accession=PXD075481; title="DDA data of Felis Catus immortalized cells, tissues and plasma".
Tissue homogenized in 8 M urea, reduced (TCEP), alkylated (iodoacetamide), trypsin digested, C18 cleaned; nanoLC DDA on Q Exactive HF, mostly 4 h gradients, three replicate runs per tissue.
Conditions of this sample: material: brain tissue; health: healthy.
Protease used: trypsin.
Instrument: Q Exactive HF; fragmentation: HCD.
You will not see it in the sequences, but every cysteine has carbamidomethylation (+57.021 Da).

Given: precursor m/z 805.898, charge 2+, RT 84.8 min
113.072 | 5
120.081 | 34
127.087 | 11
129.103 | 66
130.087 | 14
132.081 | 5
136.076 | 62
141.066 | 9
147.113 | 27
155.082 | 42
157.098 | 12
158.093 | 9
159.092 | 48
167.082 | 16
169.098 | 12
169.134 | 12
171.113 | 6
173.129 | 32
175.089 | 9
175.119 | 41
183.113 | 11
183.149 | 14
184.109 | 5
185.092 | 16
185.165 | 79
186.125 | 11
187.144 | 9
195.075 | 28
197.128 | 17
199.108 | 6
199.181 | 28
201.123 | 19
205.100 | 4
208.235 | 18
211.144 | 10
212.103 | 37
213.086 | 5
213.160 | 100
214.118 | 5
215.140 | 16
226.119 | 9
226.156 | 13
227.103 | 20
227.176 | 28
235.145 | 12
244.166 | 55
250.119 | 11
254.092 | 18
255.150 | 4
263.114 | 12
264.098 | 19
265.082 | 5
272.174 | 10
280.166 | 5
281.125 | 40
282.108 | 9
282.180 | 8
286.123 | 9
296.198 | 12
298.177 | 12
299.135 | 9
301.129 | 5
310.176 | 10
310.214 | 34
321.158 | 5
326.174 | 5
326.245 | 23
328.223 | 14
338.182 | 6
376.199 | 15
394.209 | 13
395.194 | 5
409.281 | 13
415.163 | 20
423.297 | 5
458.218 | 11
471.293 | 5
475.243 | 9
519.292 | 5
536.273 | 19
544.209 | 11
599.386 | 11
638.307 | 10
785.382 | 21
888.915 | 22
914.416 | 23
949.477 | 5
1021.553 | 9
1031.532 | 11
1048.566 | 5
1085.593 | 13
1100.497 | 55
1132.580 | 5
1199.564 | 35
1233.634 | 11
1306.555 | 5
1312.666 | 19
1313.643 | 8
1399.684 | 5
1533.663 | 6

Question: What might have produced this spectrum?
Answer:
- NPSLVWEFYHYR (prob. 99%)

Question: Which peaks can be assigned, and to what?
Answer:
175.119 y1 +R
338.182 y2 +Y
475.243 y3 +H
638.307 y4 +Y
785.382 y5 +F
914.416 y6 +E
1100.497 y7 +W
1199.564 y8 +V
1399.684 y10 +SL
212.103 b2 +NP
299.135 b3 +S
158.093 y1-NH3
321.158 y2-NH3
458.218 y3-NH3
195.075 b2-NH3
281.125 b3-H2O
282.108 b3-NH3
394.209 b4-H2O
395.194 b4-NH3
184.109 a2
280.166 int PSL-H2O
298.177 int PSL
120.081 immonium F
136.076 immonium Y
159.092 immonium W

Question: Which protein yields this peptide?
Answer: NAD-dependent protein deacylase sirtuin-5, mitochondrial (SIRT5, A0ABI7Y312), residues 94 to 105.

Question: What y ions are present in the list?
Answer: y1, y2, y3, y4, y5, y6, y7, y8 and y10.

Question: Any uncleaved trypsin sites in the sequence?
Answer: No site was missed.